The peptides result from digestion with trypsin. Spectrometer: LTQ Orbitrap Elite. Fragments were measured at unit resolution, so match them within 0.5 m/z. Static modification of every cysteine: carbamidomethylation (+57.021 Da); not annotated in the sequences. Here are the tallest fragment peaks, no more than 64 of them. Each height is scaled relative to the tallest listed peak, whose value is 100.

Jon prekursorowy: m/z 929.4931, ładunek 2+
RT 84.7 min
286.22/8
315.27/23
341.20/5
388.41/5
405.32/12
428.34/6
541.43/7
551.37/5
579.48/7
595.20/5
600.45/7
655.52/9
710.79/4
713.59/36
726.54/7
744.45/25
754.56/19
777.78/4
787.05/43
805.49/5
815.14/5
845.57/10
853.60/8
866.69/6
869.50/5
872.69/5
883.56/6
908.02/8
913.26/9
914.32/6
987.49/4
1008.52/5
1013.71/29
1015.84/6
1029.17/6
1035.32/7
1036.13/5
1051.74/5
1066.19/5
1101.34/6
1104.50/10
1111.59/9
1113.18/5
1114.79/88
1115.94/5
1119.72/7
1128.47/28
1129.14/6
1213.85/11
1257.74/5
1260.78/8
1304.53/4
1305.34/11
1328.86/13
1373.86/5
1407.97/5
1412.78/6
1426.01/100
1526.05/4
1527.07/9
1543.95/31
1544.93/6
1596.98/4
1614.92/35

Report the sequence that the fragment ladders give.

The uncharged mass of the precursor at m/z 929.4931 (2+) is 1856.972 Da.

Start at 19.018 (water plus a proton) and follow the y series from the C-terminus:
y 315.27: +296.25 = an open gap
y 428.34: +113.07 = L/I
y 541.43: +113.09 = L/I
y 655.52: +114.09 = N
y 754.56: +99.04 = V
y 853.60: +99.04 = V
y 1013.71: +160.11 = C(+57.02)
y 1114.79: +101.08 = T
y 1213.85: +99.06 = V
y 1328.86: +115.01 = D
y 1426.01: +97.15 = P
The last y ion falls 431.97 short of MH+, which corresponds to an open gap

With a proton (1.007) as the starting point, the b ladder from the N-terminus reads:
b 286.22: +285.21 = a gap that could be E + R, or V + W
b 744.45: +458.23 = an open gap
b 845.57: +101.12 = T
b 1104.50: +258.93 = a gap that could be C(+57.02) + V, or K/Q + M
b 1543.95: +439.45 = an open gap
b 1614.92: +70.97 = A
Whole peptide (MH+, less water) minus the last b ion: 225.05 = a gap that could be K/Q + P

The complement of y 1426.01 lies 146.76 from b 286.22: F

Partial sequence: [285.21]FPDVTCVVNLLA[225.05]. Each L may be isoleucine.

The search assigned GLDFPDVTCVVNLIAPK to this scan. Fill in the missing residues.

Gap 285.21 -> GLD (285.132)
Gap 225.05 -> PK (225.148)
The whole peptide comes to 1856.971 Da, against 1856.972 measured.

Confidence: confident, 99%
Interpreted peaks:
* 286.22 = b3
* 315.27 = y3
* 405.32 = a4
* 428.34 = y4
* 541.43 = y5
* 655.52 = y6
* 713.59 = y13²⁺
* 726.54 = b7-H2O
* 744.45 = b7
* 754.56 = y7
* 787.05 = y14²⁺
* 845.57 = b8
* 853.60 = y8
* 987.49 = b9-H2O
* 1013.71 = y9
* 1104.50 = b10
* 1114.79 = y10
* 1115.94 = y10 iso1
* 1213.85 = y11
* 1328.86 = y12
* 1407.97 = y13-H2O
* 1412.78 = b13-H2O
* 1426.01 = y13
* 1543.95 = b14
* 1544.93 = b14 iso1
* 1596.98 = b15-H2O
* 1614.92 = b15